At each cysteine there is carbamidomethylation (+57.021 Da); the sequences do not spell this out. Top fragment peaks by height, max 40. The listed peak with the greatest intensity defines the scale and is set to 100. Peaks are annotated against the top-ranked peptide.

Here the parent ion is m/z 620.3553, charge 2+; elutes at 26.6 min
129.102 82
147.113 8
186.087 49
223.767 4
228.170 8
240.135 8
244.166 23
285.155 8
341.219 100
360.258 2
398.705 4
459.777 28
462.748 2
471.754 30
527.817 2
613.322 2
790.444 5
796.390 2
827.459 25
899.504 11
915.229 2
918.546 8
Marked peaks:
y1 +K: 147.11
y2 +P: 244.17
y3 +P: 341.22
y8: 827.46
y10²⁺ +VK: 527.82
b2 +GQ: 186.09
b3 +V: 285.16
b9: 899.50
y1-H2O: 129.10
int(VK): 228.17
Suggested sequence: GQVKAESAKPPK 0.99
Mods: none
Monoisotopic mass: 1238.6983 Da
Precursor error: -1.8 ppm
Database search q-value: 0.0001
Protein: ProQ/FinO domain-containing protein (PP_2182, Q88KV7)
Observed mass: 1238.696 Da

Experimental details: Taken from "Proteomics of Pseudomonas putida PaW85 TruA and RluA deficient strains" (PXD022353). The origin of the sample is Pseudomonas putida KT2440. Sample conditions: strain: PaW85 (KT2440 isogenic); material: whole cells; genotype: truA deletion; medium: M9 glucose + casamino acids; time: mid-log phase. Digestion: trypsin. What were the spectra measured on? LTQ Orbitrap XL.